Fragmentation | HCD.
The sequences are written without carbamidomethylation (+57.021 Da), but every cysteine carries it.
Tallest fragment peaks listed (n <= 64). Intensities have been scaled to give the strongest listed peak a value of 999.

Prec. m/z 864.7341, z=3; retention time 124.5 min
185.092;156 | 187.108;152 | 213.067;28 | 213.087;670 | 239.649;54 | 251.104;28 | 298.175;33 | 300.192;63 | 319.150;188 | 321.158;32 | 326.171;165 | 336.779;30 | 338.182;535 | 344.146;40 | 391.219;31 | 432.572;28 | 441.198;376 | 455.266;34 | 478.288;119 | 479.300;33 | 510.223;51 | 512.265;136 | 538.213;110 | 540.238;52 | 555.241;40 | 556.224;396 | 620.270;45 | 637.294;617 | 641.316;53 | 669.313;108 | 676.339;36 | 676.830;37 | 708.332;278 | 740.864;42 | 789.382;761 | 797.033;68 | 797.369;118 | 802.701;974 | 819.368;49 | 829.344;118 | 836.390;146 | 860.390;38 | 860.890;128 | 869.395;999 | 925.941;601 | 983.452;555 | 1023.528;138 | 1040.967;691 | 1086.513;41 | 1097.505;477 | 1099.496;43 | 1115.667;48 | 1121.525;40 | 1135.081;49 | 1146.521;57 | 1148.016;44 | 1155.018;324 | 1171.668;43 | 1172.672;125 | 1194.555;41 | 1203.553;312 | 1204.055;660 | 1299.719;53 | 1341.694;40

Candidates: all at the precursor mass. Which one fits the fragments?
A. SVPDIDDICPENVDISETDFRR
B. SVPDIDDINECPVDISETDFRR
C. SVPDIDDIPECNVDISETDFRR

The answer is SVPDIDDICPENVDISETDFRR, option A. Counting the matched b and y ions gives 15 for A, 12 for B and 13 for C.

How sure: 99%
Marked peaks:
478.288	y3
239.649	y3^2
1023.528	y8
676.339	y11^2
740.864	y12^2
789.382	y13^2
869.395	y14^2
925.941	y15^2
983.452	y16^2
1040.967	y17^2
1097.505	y18^2
1155.018	y19^2
1203.553	y20^2
802.701	y20^3
187.108	b2
512.265	b5
1121.525	y9-17
860.390	y14-18^2
860.890	y14-17^2
1146.521	y19-17^2
1194.555	y20-18^2
185.092	int(PD-28)
213.087	int(PD)
326.171	int(PDI)
344.146	int(DID)
441.198	int(PDID)
555.241	int(PENVD)
556.224	int(PDIDD)
669.313	int(PDIDDI)
1204.055	y20^2 iso1